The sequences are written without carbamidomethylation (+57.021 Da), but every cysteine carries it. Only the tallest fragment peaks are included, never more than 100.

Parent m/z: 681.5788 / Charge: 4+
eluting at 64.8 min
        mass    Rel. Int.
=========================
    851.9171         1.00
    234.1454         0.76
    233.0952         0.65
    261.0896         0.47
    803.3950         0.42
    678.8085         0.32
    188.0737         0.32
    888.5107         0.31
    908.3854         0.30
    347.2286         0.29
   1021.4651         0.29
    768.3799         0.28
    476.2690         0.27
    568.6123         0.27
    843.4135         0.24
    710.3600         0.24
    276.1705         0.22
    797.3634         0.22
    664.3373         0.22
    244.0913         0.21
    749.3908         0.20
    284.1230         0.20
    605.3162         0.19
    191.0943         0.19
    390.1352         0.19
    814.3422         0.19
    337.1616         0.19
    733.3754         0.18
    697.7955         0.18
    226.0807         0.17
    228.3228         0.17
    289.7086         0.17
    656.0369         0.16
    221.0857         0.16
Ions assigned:
234.1454,y2 +SK
347.2286,y3 +I
476.2690,y4 +E
605.3162,y5 +E
888.5107,y7 +LK[+42.0106]
710.3600,y11++
803.3950,y13++ +AD
851.9171,y14++ +P
261.0896,b2 +ME
390.1352,b3 +E
908.3854,b7
1021.4651,b8 +L
843.4135,y14-NH3++
233.0952,a2
244.0913,internal-DQ
276.1705,internal-FK
284.1230,internal-PAD
Possible identities:
* MEEFKDQLPADECNKLK[+42.0106]EEISK, probability 0.90
* MEEFKDQLPADECNK[+42.0106]LKEEISK, probability 0.10
Same sequence; the site is what is uncertain.
Formula: C116H187N29O42S2
Intensity explained: 64%
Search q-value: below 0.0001
Protein's organism: Homo sapiens
Measured neutral mass: 2722.286 Da

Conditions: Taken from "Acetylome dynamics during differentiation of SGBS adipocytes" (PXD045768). The origin of the sample is Homo sapiens. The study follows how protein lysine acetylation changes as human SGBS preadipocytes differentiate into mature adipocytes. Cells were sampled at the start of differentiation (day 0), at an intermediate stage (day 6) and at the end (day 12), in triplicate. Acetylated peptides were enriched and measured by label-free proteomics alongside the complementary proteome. The sample: strain: SGBS; material: differentiating adipocytes (cells); treatment: adipogenic differentiation; extract: acetyl-lysine immunoaffinity enriched peptides. Proteins were proteolysed with trypsin. MS/MS acquired on Q Exactive HF.